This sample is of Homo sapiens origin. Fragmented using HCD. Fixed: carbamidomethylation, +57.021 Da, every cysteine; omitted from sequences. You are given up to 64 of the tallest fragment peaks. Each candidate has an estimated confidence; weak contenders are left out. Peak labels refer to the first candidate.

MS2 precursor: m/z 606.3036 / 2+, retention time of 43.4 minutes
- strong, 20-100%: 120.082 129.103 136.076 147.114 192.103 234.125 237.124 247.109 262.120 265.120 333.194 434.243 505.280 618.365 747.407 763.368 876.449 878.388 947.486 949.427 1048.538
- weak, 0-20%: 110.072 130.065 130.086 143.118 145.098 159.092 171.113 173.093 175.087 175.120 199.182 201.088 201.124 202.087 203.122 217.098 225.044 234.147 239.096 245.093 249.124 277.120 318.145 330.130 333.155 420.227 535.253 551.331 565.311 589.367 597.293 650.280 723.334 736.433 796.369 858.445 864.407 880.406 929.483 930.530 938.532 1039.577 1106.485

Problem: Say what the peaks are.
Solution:
147.11,y1
333.19,y2
434.24,y3
505.28,y4
618.37,y5
747.41,y6
876.45,y7
947.49,y8
1048.54,y9
265.12,b2
129.10,y1-H2O
130.09,y1-NH3
858.45,y7-H2O
929.48,y8-H2O
247.11,b2-H2O
318.15,b3-H2O
237.12,a2
597.29,precursor-H2O(2+)
145.10,internal TA-CO
173.09,internal TA
201.09,internal AE
330.13,internal AEE
136.08,immonium Y
159.09,immonium W

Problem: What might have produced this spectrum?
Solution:
1. YTAEEIATWK (very high)

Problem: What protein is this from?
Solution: Tyrosine 3-monooxygenase (TH, P07101), residues 255 to 264.

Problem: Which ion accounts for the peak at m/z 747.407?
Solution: The ion observed at m/z 747.407 is y6. It represents the last 6 residues (EIATWK), charge 1+.